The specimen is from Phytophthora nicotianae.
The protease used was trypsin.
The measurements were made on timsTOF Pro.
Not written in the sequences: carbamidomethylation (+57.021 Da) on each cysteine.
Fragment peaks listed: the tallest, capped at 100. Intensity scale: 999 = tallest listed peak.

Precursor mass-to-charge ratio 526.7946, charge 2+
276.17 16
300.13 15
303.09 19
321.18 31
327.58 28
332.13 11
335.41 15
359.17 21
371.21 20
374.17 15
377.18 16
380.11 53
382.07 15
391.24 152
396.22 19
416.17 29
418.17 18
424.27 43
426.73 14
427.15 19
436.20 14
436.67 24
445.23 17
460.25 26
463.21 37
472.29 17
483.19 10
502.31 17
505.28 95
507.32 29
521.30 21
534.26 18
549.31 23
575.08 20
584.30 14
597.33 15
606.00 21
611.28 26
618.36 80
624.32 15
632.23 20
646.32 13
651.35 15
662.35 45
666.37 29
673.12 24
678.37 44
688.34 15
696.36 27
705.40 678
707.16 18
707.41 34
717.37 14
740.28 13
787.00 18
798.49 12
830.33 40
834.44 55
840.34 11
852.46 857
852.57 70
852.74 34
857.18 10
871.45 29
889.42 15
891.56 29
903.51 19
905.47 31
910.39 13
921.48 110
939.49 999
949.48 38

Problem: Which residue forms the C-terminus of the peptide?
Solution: Lysine (K).

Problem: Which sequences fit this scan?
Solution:
#1 LSFSLNPFK 0.99

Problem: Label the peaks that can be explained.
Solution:
ion	m/z
y8	939.49
y7	852.46
y6	705.40
y3	391.24
y8-H2O	921.48
y4	505.28
y5	618.36
b6	662.35
int NPF	359.17
y2-H2O	276.17
y7 2+	426.73

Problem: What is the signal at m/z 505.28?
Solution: m/z 505.28 is due to y4, that is, the last 4 residues (NPFK), charge 1+.

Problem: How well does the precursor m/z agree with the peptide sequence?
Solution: Computed m/z 526.7924, giving +4.2 ppm error.

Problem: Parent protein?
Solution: C2 domain-containing protein (L917_01601, W2LYU8), residues 1713 to 1721 (other genes whose proteins hold it: 2).